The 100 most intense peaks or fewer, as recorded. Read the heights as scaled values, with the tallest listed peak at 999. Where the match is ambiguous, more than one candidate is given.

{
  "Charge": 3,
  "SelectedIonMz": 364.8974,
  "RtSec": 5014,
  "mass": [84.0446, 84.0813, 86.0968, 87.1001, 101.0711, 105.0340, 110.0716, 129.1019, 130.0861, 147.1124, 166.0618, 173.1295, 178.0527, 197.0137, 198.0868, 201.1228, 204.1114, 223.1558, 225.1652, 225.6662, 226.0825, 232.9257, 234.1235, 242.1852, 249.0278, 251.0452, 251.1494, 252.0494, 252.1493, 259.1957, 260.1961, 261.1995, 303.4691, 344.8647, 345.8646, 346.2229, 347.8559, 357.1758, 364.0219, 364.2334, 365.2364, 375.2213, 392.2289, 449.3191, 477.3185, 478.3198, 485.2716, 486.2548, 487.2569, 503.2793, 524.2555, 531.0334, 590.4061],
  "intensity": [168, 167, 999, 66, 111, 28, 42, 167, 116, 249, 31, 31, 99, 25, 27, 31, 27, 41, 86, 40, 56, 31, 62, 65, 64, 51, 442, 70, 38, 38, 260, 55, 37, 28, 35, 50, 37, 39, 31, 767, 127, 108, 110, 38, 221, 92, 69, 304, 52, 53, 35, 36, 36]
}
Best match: LHLLLQDLK, confident
Calculated monoisotopic mass: 1091.6703 Da
Intensity explained: 81%
Bonds covered: 6 of 8
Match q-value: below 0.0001
Residues the ladder does not order: L1-H2
Matched peaks:
86.0968  imm L/I
364.2334  int(HLL)
251.1494  b2
486.2548  y4-NH3
260.1961  y2
147.1124  y1
477.3185  b4
84.0446  imm Q-NH3
84.0813  imm K-NH3
129.1019  y1-H2O
365.2364  int(HLL) iso1
130.0861  y1-NH3
101.0711  imm Q
375.2213  y3
478.3198  b4 iso1
485.2716  y4-H2O
87.1001  imm L/I iso1
242.1852  y2-H2O
261.1995  y2 iso1
503.2793  y4
487.2569  y4-NH3 iso1
346.2229  b3-H2O
110.0716  imm H
223.1558  a2
357.1758  int(LQD)
252.1493  y4++
449.3191  a4
590.4061  b5

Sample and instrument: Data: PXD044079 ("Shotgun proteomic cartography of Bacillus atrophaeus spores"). The sample analysed here came from Bacillus atrophaeus ATCC 9372. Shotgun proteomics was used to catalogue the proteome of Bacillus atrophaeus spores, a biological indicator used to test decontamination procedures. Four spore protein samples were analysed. Recorded for this sample: strain: ATCC 9372; material: spores; extract: SDS-PAGE single band, trypsin digest. Digestion enzyme: trypsin. The experiment used Q Exactive HF as its mass spectrometer.